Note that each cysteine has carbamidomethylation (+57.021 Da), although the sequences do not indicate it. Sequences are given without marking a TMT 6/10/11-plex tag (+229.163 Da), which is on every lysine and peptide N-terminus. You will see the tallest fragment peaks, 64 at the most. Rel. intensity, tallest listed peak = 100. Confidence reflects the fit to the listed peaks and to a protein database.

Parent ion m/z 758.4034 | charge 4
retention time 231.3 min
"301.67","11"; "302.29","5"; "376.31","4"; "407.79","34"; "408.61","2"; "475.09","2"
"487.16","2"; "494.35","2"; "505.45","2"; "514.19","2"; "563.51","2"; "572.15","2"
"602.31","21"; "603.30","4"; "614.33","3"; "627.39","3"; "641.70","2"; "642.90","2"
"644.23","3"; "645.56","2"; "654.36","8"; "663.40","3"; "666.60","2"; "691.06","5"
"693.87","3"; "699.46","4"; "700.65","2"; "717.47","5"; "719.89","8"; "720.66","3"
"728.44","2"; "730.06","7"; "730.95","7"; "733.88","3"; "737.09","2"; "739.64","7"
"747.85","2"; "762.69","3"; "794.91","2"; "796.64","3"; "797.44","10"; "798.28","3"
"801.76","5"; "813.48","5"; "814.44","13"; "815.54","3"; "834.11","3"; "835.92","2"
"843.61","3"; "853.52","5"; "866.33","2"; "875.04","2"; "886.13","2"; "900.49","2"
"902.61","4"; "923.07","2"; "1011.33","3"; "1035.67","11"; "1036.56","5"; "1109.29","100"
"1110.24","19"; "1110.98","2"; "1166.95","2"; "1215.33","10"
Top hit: GTVVIPTLDSLLYDSHEFPDPEK (confidence 0.99)
Modified residues: only the fixed ones
Monoisotopic mass: 3029.6003 Da
Error: -5.2 ppm
Explained intensity: 62%
Bond coverage: 9 of 22
From protein: Cytochrome P450 2E1 (Cyp2e1, P05182)
Location: 386-408
Taxon: Rattus norvegicus
Neutral mass: 3029.584 Da
Labelled peaks: 1109.29 b18++ | 407.79 y5++ | 602.31 y3+ | 814.44 y5+ | 1035.67 b17++ | 301.67 y3++ | 1215.33 b20++ | 719.89 b12++ | 654.36 b11-H2O++ | 717.47 y4+ | 853.52 y12++ | 699.46 b5+ | 603.30 y3+ M+1 | 902.61 b15++ | 376.31 y1+ | 663.40 b11++ | 614.33 y8++ | 815.54 y5+ M+1 | 700.65 b5+ M+1

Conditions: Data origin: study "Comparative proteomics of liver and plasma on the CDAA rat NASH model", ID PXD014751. The sample material stems from Rattus norvegicus. Sample conditions: strain: Han Wistar (RjHan:WI); time: 12 weeks on diet; diet: CDAA and CSAA animals mixed in one TMT plex. The sample was digested using trypsin. For these measurements the instrument was Orbitrap Fusion Lumos and fragmentation was done by CID. Fragments were measured at unit resolution, so match them within 0.5 m/z.